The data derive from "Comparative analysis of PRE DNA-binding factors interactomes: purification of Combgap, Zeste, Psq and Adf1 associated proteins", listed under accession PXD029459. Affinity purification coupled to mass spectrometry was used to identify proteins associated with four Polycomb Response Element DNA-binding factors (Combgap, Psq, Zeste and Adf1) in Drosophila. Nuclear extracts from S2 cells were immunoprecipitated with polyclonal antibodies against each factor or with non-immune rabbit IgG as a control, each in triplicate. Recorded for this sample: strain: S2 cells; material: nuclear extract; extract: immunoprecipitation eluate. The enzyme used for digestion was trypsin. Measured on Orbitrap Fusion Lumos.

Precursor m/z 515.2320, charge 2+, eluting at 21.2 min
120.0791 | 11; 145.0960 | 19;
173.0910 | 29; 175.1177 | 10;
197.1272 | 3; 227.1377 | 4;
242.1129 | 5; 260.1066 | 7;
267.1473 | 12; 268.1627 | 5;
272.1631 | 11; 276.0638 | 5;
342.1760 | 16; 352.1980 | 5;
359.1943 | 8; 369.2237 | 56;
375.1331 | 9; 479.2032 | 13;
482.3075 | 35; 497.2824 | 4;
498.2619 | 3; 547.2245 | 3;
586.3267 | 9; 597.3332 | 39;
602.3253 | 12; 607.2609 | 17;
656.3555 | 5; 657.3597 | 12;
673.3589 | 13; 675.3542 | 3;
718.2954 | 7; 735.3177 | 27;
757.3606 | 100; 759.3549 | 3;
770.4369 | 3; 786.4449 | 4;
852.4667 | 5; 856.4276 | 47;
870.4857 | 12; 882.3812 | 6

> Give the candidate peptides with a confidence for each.
FFQQGSC[Carbamidomethyl]R [99%]

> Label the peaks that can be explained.
| m/z | ion |
|---|---|
| 735.3177 | y6 |
| 607.2609 | y5 |
| 479.2032 | y4 |
| 267.1473 | a2 |
| 120.0791 | imm. F |
| 175.1177 | y1 |
| 718.2954 | y6-NH3 |
| 882.3812 | y7 |

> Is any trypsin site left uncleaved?
Zero missed sites.

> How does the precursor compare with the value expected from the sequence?
Calculated m/z 515.2322 implies an error of -0.3 ppm.